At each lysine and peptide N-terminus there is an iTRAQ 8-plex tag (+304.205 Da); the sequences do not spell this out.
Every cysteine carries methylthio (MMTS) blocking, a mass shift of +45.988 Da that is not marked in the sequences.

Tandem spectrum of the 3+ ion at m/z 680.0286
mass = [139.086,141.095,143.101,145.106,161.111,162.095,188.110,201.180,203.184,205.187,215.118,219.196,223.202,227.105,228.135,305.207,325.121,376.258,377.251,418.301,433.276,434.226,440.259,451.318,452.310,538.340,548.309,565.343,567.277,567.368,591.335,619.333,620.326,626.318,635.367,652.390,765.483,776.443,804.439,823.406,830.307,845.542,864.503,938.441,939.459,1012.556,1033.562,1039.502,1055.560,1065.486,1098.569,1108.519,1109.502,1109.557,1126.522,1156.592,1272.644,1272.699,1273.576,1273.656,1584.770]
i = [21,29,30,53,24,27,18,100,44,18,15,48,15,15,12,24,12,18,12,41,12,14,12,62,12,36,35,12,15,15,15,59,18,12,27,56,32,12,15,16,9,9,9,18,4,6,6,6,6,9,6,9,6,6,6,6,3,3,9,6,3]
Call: AGDAFGDTSFLNSK
Confidence: high, 99%
Molecular formula: C76[13C]14H140N22[15N]2O29 | Precursor error: +0.6 ppm | Bonds covered: 10 of 13 | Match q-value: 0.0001 | Species: Homo sapiens | Order not shown by the fragments: A1-G2, F5-D7
Peak annotations: 433.276 is b2 | 451.318 is y1 | 538.340 is y2 | 548.309 is b3 | 591.335 is a4 | 619.333 is b4 | 635.367 is y3-NH3 | 652.390 is y3 | 765.483 is y4 | 823.406 is y13-NH3++ | 938.441 is b7 | 1039.502 is b8 | 1108.519 is b9-H2O | 1126.522 is b9 | 1273.576 is b10

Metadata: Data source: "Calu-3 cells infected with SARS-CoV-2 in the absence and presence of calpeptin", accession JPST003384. The sample material stems from Homo sapiens. Experimental condition: strain: Calu-3; material: cells. The proteins were cleaved with trypsin. The mass spectrometer used for acquisition was TripleTOF 5600.